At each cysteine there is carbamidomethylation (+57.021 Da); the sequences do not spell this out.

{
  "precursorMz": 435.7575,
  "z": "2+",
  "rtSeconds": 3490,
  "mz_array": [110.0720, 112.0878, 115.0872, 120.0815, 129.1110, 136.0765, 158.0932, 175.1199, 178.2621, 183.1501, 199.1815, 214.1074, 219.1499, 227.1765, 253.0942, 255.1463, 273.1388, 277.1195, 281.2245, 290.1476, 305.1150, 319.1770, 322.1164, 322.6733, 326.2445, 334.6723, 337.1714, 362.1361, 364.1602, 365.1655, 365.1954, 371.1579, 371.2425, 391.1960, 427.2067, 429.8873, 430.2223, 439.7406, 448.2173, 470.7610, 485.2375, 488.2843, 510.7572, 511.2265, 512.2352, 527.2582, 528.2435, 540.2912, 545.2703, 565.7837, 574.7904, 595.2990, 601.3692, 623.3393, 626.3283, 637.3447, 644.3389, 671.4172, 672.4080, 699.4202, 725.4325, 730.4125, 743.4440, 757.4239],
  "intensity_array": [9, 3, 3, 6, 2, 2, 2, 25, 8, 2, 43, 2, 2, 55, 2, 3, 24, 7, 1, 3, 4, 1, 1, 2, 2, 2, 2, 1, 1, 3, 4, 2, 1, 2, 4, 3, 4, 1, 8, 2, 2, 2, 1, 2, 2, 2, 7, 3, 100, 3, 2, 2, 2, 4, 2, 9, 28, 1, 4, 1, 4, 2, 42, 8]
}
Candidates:
#1 ILVPGSER 99%
PTMs: none; Elemental formula: C38H67N11O12; Precursor mass error: +3.9 ppm; Share of listed intensity explained: 64%; Protein: Elongation factor G (fusA1, Q2KBB2); Residues: 365-372; Precursor neutral mass: 869.500 Da
Annotation:
175.12: y1
391.20: y3
448.22: y4
545.27: y5
273.14: y5++
644.34: y6
322.67: y6++
757.42: y7
227.18: b2
326.24: b3
158.09: y1-NH3
527.26: y5-H2O
528.24: y5-NH3
626.33: y6-H2O
199.18: a2
371.16: int. PGSE
112.09: immonium R-NH3

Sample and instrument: In terms of species, the sample is from Rhizobium etli CFN 42. Cells lysed in urea/CHAPS, reduced, alkylated with IAA, ethanol-precipitated, lysines chemically acetylated, trypsin-digested, SDC removed; nano-LC-MS/MS on Orbitrap, MaxQuant label-free identification. The sample: strain: CFN42; material: bacteroids from root nodules; setting: symbiosis with Phaseolus vulgaris; time: 18 days post-inoculation. The peptides come from proteins digested with trypsin. Measured on LTQ (HCD).